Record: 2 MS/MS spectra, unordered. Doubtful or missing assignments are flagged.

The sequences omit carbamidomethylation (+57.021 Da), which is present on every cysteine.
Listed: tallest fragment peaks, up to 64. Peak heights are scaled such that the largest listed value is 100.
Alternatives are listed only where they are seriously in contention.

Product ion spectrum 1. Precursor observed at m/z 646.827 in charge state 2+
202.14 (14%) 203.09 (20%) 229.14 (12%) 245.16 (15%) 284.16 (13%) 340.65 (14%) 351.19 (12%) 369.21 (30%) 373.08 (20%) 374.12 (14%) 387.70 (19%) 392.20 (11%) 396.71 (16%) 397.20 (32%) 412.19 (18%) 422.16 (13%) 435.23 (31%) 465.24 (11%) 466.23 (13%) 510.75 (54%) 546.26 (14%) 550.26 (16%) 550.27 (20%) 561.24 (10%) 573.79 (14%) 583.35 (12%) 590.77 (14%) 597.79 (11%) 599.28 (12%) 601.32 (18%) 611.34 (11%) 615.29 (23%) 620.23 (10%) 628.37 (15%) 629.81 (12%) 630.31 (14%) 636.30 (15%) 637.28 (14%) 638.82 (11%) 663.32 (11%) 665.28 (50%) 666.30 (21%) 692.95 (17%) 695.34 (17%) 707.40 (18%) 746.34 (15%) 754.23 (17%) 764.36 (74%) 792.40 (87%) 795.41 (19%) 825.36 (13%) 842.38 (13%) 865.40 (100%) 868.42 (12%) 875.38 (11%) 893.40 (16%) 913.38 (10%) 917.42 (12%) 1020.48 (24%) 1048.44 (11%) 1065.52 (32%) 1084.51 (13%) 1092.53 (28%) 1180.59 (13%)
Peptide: INSITVDN[Deamidated]CKK 80%
Annotated peaks:
865.40,y7
764.36,y6
665.28,y5
1065.52,y9
435.23,y3
550.27,y4
746.34,y6-H2O
628.37,b6
573.79,b10^2
611.34,b6-NH3

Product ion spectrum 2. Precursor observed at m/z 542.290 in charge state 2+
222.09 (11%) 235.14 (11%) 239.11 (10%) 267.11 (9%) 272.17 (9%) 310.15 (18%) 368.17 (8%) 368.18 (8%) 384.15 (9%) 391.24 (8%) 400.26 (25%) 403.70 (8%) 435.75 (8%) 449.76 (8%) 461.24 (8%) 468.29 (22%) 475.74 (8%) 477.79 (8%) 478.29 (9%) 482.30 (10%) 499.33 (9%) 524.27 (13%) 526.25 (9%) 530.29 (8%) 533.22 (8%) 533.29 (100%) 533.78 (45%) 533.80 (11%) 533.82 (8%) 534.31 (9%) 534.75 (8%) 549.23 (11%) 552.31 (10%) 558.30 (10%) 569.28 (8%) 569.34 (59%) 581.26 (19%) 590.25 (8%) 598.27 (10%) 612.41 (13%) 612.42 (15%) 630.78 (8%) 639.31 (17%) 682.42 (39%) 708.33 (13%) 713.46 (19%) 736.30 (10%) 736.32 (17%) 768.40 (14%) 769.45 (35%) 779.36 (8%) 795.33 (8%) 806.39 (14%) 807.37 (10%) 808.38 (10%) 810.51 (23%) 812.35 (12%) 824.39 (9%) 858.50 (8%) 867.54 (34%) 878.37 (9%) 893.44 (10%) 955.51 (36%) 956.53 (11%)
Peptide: QGESITHALK 99%
Modified residues: none; From protein: Adenylyl cyclase-associated protein 1 (CAP1, Q01518)
Annotated peaks:
533.29,p-H2O^2
569.34,y5
533.78,p-NH3^2
682.42,y6
955.51,y9
769.45,y7
468.29,y4
310.15,int(THA)
736.32,b7-NH3
552.31,y5-NH3
384.15,b4-H2O
824.39,b8
449.76,y8^2
368.17,b7-H2O^2

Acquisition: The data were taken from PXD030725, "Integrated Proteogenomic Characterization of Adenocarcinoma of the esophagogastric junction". In terms of species, the sample is from Homo sapiens. Sample conditions: material: esophagogastric junction tissue. Protease used: trypsin. The instrument was autoflex.